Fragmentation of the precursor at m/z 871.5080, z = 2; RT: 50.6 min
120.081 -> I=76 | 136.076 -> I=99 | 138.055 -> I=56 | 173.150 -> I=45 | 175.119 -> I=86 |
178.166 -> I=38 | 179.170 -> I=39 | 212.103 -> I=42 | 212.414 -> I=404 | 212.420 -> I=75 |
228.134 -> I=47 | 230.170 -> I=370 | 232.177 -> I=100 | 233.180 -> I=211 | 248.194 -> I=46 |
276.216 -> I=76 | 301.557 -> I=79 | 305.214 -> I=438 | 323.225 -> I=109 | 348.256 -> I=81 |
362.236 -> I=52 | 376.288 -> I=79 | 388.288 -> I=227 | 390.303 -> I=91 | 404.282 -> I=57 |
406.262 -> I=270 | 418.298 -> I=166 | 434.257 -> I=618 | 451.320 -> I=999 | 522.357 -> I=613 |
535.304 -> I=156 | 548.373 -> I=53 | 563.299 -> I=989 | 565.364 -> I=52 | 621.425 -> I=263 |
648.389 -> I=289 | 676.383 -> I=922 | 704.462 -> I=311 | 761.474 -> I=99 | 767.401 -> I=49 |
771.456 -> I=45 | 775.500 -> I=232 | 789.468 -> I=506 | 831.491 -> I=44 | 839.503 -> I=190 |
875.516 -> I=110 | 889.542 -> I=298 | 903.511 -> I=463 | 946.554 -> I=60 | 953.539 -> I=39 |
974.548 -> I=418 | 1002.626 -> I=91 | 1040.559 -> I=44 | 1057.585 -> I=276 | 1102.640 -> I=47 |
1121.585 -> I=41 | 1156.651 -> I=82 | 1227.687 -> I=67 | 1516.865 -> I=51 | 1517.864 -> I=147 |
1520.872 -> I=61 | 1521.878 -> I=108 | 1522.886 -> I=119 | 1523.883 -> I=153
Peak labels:
y1 +K[+304.2071] 451.320
y2 +A 522.357
y3 +V 621.425
y5 +AM[+15.9949] 839.503
y6 +N 953.539
b1 +[+304.2071]-E 434.257
b2 +E 563.299
b3 +L 676.383
b4 +L 789.468
b5 +N 903.511
b6 +A 974.548
b7 +M[+15.9949] 1121.585
y4-CH4SO 704.462
y5-CH4SO 775.500
y6-CH4SO 889.542
y7-CH4SO 1002.626
b4-H2O 771.456
b7-CH4SO 1057.585
b8-CH4SO 1156.651
b9-CH4SO 1227.687
a1 406.262
a2 535.304
a3 648.389
a4 761.474
a5 875.516
a6 946.554
int. LN 228.134
intact tag 305.214
Peptide call: [+304.2071]-EELLNAM[+15.9949]VAK[+304.2071]
Confidence: 0.99
Molecular formula: C64[13C]14H134N14[15N]4O23S; Calculated mass: 1740.9941 Da; Precursor error: +4.2 ppm; Share of listed intensity explained: 71%; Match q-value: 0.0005

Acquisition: The sample was taken from Rattus norvegicus. Sample conditions: material: whole brain. Digestion enzyme: trypsin. Run on Orbitrap Fusion, fragmented with HCD.